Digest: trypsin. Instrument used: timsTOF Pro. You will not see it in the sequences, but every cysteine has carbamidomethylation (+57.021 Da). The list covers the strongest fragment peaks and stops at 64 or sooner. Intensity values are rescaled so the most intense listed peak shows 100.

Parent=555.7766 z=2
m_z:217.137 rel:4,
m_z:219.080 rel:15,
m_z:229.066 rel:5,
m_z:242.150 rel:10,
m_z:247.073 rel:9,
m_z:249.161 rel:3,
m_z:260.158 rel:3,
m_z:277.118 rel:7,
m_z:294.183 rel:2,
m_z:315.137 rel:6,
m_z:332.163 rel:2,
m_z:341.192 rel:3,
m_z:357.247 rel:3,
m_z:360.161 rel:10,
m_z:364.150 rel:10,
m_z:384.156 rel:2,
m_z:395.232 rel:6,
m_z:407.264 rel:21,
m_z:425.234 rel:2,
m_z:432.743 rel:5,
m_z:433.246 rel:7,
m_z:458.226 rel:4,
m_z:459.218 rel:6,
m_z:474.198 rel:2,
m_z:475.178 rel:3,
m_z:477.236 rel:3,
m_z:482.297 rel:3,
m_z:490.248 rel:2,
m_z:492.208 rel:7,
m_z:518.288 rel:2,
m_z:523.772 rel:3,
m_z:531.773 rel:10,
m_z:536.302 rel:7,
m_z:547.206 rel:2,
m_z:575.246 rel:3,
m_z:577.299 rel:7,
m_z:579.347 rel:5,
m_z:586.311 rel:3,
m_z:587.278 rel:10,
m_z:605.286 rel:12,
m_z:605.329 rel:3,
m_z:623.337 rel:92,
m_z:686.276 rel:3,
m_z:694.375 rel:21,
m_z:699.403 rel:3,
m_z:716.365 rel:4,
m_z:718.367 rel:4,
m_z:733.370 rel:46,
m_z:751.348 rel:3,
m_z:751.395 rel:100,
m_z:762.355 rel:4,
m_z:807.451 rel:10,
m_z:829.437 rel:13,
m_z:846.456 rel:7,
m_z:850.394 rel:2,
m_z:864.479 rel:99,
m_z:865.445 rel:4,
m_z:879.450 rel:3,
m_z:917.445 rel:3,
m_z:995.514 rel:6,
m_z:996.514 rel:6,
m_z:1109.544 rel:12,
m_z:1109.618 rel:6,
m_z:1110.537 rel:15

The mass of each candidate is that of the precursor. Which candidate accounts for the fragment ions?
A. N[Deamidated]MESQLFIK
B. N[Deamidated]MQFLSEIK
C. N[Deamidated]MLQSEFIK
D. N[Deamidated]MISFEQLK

C fits best. b and y ion matches: 5 for A, 4 for B, 10 for C and 6 for D.

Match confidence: 99%
Interpreted peaks: a2+ = 219.080; b2-H2O+ = 229.066; int. LQ = 242.150; b2+ = 247.073; int. EF = 277.118; a3+ = 332.163; b3+ = 360.161; int. SEF = 364.150; y3+ = 407.264; y7++ = 432.743; int. LQSE = 458.226; int. QSEF = 492.208; y4+ = 536.302; b5+ = 575.246; y5-H2O+ = 605.329; y5+ = 623.337; b6-H2O+ = 686.276; y6+ = 751.395; y7+ = 864.479; y8+ = 995.514; y8+ isotope = 996.514